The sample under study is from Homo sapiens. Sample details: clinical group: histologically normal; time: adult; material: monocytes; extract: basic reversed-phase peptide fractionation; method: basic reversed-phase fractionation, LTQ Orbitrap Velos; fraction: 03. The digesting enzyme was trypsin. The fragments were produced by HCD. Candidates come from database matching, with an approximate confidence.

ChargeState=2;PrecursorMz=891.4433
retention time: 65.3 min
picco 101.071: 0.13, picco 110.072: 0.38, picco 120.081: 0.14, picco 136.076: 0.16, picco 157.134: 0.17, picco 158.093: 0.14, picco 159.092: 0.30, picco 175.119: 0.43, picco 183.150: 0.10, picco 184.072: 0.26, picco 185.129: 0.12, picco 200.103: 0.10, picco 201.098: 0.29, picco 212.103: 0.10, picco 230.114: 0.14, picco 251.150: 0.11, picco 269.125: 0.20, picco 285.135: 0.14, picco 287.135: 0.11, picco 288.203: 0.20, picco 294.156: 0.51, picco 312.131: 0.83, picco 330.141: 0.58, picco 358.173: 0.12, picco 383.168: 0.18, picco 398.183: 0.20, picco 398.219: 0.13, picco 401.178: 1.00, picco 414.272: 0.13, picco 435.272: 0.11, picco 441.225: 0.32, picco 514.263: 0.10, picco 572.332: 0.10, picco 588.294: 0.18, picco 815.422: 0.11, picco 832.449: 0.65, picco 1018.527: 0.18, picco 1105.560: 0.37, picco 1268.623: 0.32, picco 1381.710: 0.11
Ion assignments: 101.071 -> Q immonium, 110.072 -> H immonium, 120.081 -> F immonium, 136.076 -> Y immonium, 157.134 -> int(AL-28), 158.093 -> y(1)-17, 159.092 -> W immonium, 175.119 -> y(1), 184.072 -> b(2)-18, 185.129 -> int(AL), 200.103 -> int(QA), 212.103 -> int(TQ-18), 230.114 -> int(TQ), 285.135 -> int(HF), 288.203 -> y(2), 312.131 -> b(3)-18, 330.141 -> b(3), 383.168 -> b(4)-18, 398.183 -> int(PYH), 398.219 -> int(HFL), 401.178 -> b(4), 435.272 -> y(3), 514.263 -> b(5), 572.332 -> y(4), 815.422 -> y(6)-17, 832.449 -> y(6), 1018.527 -> y(7), 1105.560 -> y(8), 1268.623 -> y(9), 1381.710 -> y(10)
First choice: [Carbamyl]-GTQALYSWPYHFLR
Assignment confidence: near certain, 99%
Lower-ranked matches: none in contention
PTMs: carbamylation on the N-terminus
Molecular formula: C85H116N22O21
Precursor error: +2.0 ppm
Backbone bonds with an ion: 10 of 13
Source protein: Docking protein 3 (DOK3, Q7L591)
Position in protein: 252-265
Species: Homo sapiens
Stretches of unproven order: G1-Q3, P9-Y10